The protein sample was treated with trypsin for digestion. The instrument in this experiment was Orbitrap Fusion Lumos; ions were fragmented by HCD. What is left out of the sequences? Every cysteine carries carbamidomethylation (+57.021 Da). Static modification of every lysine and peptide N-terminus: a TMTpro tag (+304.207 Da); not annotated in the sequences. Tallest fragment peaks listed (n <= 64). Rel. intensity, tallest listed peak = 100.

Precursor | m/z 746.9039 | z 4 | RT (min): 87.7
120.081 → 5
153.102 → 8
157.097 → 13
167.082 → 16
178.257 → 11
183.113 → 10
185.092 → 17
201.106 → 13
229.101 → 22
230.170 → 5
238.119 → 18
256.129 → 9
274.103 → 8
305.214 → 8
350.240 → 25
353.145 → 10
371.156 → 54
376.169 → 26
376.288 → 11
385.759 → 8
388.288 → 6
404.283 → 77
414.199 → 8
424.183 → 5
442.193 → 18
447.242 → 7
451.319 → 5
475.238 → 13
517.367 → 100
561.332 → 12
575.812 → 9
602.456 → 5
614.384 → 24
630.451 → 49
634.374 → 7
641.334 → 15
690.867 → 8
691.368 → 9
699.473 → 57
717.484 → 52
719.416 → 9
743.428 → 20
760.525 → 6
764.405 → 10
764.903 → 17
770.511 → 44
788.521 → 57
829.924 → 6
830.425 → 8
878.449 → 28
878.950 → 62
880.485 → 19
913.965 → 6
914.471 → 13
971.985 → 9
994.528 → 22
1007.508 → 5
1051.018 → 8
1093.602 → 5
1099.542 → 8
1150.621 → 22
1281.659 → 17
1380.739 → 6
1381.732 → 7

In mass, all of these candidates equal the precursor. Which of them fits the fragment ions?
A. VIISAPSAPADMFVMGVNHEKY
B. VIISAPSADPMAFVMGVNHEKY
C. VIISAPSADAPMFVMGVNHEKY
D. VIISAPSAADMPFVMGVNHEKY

The answer is VIISAPSADAPMFVMGVNHEKY, option C.

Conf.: confident
Ions assigned:
517.367,b2+
404.283,b1+
699.473,b4-H2O+
788.521,b5+
371.156,internal PSAD
717.484,b4+
630.451,b3+
770.511,b5-H2O+
878.449,y12++
376.169,internal PMF
614.384,y2+
1150.621,y7+
229.101,internal PM
994.528,y5+
743.428,y3+
880.485,y4+
442.193,internal PSADA
238.119,internal SAP-H2O
1281.659,y8+
764.903,y10++ 13C
185.092,internal PS
167.082,internal PS-H2O
641.334,y8++
914.471,y13++ 13C
157.097,internal GV
201.106,internal PM-CO
475.238,internal PMFV
376.288,a1+
764.405,y10++
256.129,internal SAP
575.812,y7++
691.368,y9++ 13C
305.214,whole tag
830.425,y11++ 13C
274.103,internal SAD
690.867,y9++
1381.732,y9+ 13C
913.965,y13++
760.525,a5+
1380.739,y9+
829.924,y11++
1093.602,y6+
120.081,immonium F
602.456,a3+